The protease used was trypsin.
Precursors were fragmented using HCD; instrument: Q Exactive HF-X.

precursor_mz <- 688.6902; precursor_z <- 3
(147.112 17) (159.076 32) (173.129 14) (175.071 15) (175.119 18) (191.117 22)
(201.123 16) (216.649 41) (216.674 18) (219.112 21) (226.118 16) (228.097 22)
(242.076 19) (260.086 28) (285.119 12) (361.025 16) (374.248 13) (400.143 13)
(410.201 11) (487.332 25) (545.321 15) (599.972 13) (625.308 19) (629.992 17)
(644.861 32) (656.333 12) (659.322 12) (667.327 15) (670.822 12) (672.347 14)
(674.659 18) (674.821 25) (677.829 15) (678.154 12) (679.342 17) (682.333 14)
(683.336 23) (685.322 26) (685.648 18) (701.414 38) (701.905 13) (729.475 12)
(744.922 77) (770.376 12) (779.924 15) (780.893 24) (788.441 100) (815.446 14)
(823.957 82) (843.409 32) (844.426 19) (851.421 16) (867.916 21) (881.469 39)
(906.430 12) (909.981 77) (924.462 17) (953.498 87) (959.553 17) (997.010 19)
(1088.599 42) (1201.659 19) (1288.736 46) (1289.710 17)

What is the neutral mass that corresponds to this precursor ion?
2063.049 Da, obtained as 3 × (m/z − 1.00728).

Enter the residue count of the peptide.
Its length is 20 residues.

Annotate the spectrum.
y1 +K	147.112
y3 +RA	374.248
y4 +L	487.332
y6 +NK	729.475
y8 +ET	959.553
y9 +E	1088.599
y11 +SI	1288.736
y11(2+)	644.861
y12(2+) +L	701.414
y13(2+) +S	744.922
y14(2+) +S	788.441
y15(2+) +A	823.957
y16(2+) +D	881.469
y17(2+) +G	909.981
y18(2+) +S	953.498
y19(2+) +S	997.010
b2 +AS	159.076
y2-17	201.123
y14-17(2+)	779.924
y15-17(2+)	815.446
b3-18	228.097
b4-18	285.119
b5-18	400.143
int. SS	175.071
int. SGD-18	242.076
int. SGD	260.086

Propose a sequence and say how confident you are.
1. ASSGDASSLSIEETNKLRAK (secure)

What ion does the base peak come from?
Peak m/z 788.441 -> y14(2+): the last 14 residues (SSLSIEETNKLRAK), charge 2+.